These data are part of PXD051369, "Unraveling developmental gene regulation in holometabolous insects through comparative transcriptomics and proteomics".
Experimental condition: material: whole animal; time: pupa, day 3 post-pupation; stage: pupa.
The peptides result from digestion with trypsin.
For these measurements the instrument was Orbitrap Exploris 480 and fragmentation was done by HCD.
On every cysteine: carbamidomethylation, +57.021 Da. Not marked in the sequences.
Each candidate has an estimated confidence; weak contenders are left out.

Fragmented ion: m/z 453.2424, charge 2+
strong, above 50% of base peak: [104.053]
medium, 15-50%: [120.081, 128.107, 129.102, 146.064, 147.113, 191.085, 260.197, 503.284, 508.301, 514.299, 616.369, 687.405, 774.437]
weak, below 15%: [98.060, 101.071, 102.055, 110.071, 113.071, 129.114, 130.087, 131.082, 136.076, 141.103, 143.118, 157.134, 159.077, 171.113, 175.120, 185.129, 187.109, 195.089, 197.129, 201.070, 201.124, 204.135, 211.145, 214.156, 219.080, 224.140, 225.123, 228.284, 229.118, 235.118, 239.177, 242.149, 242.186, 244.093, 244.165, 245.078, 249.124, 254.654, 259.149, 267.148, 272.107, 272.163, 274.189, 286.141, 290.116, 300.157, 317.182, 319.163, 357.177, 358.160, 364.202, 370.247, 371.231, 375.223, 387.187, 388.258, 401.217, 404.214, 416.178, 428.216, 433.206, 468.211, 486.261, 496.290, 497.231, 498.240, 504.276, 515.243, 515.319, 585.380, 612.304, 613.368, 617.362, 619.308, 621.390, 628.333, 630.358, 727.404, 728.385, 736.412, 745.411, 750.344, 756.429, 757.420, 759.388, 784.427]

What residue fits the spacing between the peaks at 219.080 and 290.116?
The peaks are 71.036 apart, matching alanine (A) with residue mass 71.037.

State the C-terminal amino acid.
Lysine [K].

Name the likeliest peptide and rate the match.
MSALDQLK (99%)

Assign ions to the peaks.
immonium M = 104.053; y7 = 774.437; y6 = 687.405; a2 = 191.085; y2 = 260.197; y1-H2O = 129.102; y1 = 147.113; y4 = 503.284; y5 = 616.369; immonium Q = 101.071; int LDQ = 357.177; y1-NH3 = 130.087; int DQ = 244.093; b2 = 219.080; b3-H2O = 272.107; y3-NH3 = 371.231; b2-H2O = 201.070; y3 = 388.258; int ALDQ = 428.216; int AL = 185.129; y3-H2O = 370.247; int LD-CO = 201.124; int AL-CO = 157.134; int SAL = 272.163; int SALD = 387.187; y4-NH3 = 486.261; int SA = 159.077; int SA-CO = 131.082; int QL = 242.149; int QL-CO = 214.156; b3 = 290.116; y7-H2O = 756.429; y2-H2O = 242.186; int ALD = 300.157; int LD = 229.118

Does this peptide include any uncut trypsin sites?
None present.

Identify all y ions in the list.
y1, y2, y3, y4, y5, y6 and y7.

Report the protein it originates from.
Transaldolase (Q1HPK3), residues 12 to 19.